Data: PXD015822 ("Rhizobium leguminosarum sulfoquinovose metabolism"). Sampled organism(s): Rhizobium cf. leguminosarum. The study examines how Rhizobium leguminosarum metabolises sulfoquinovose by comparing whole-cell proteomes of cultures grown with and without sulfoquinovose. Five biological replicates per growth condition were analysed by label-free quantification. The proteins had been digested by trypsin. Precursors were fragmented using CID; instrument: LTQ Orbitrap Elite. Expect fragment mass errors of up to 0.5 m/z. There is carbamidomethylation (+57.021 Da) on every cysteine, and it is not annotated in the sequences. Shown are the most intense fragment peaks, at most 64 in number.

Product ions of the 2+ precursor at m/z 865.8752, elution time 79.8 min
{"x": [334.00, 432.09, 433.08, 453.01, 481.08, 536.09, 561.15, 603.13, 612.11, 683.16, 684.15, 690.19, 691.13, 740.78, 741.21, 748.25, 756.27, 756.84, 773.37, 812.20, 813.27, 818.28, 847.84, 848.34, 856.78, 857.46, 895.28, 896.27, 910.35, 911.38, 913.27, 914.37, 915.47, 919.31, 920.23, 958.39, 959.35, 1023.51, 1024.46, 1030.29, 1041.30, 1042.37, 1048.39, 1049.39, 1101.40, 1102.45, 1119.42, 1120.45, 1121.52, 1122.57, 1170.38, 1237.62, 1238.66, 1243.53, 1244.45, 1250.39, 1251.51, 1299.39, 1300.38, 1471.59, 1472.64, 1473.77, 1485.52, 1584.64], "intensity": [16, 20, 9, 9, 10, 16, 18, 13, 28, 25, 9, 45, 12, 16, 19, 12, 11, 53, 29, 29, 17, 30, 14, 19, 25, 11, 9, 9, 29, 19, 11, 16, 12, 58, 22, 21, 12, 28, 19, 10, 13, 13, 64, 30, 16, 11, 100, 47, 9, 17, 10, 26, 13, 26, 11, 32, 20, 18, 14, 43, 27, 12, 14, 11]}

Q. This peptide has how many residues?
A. 14 residues long.

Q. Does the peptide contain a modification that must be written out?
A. No modifications to list.

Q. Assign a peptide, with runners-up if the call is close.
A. FADFMAETQEEWAR (confident)

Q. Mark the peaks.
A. [(432.09, "y3"), (561.15, "y4"), (690.19, "y5"), (818.28, "y6"), (919.31, "y7"), (1048.39, "y8"), (1119.42, "y9"), (1250.39, "y10"), (756.84, "y12++"), (334.00, "b3"), (481.08, "b4"), (612.11, "b5"), (683.16, "b6"), (812.20, "b7"), (913.27, "b8"), (1041.30, "b9"), (1170.38, "b10"), (1299.39, "b11"), (1485.52, "b12"), (1101.40, "y9-H2O"), (895.28, "b8-H2O"), (453.01, "a4"), (856.78, "precursor-H2O++"), (684.15, "b6 iso1"), (691.13, "y5 iso1"), (813.27, "b7 iso1"), (920.23, "y7 iso1"), (1049.39, "y8 iso1"), (1102.45, "y9-H2O iso1"), (1120.45, "y9 iso1"), (1251.51, "y10 iso1"), (1300.38, "b11 iso1")]

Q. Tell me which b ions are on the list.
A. b3, b4, b5, b6, b7, b8, b9, b10, b11 and b12.